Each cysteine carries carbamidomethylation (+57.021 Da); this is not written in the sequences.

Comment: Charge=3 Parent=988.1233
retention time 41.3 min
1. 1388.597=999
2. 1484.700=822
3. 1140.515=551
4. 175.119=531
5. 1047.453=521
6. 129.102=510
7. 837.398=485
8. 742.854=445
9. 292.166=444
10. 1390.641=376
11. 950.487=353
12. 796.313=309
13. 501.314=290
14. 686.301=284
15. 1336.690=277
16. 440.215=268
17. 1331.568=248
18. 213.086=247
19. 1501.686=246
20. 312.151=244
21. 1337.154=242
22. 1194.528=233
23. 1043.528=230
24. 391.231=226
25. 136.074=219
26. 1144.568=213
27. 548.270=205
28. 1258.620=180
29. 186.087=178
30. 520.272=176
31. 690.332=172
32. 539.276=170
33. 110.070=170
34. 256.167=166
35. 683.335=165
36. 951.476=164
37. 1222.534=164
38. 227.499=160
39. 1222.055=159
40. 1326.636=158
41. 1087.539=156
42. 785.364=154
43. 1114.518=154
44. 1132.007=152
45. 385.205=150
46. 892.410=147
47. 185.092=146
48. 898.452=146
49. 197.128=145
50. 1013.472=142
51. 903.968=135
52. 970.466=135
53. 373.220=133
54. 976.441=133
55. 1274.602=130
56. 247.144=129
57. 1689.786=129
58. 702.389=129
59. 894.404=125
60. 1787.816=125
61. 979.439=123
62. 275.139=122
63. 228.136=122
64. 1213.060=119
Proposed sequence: YKVEYPTMYSTDPENGHIFNCIQR
Certainty: 0.99
Elemental formula: C131H192N34O41S2
Calculated mass: 2961.3426 Da
Mass error: +1.9 ppm
Intensity explained: 42%
Bond coverage: 13 of 23
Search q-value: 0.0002
Neutral mass: 2961.348 Da
Stretches of unproven order: Y1-K2, P6-Y9, S10-D12, P13-E14, N20-Q23
Peak annotations: 110.070 (Imm-H) | 136.074 (Imm-Y) | 175.119 (y1) | 185.092 (DP-CO internal) | 213.086 (DP internal) | 275.139 (b2-NH3) | 292.166 (b2) | 373.220 (b3-H2O) | 391.231 (b3) | 520.272 (b4) | 683.335 (b5) | 690.332 (y5) | 742.854 (y12²⁺) | 837.398 (y6) | 894.404 (y15²⁺) | 950.487 (y7) | 1087.539 (y8) | 1132.007 (y19-NH3²⁺) | 1140.515 (y19²⁺) | 1144.568 (y9) | 1222.055 (y20²⁺) | 1258.620 (y10) | 1484.700 (y12) | 1787.816 (y15)

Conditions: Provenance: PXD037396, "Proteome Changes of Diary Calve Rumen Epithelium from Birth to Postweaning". In terms of species, the sample is from Bos taurus. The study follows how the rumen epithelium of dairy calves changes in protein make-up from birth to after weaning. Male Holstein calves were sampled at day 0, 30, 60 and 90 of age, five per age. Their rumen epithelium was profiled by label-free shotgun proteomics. The sample: strain: Holstein; material: rumen epithelium. Protein digestion was performed with trypsin. Acquisition: HCD on Q Exactive HF.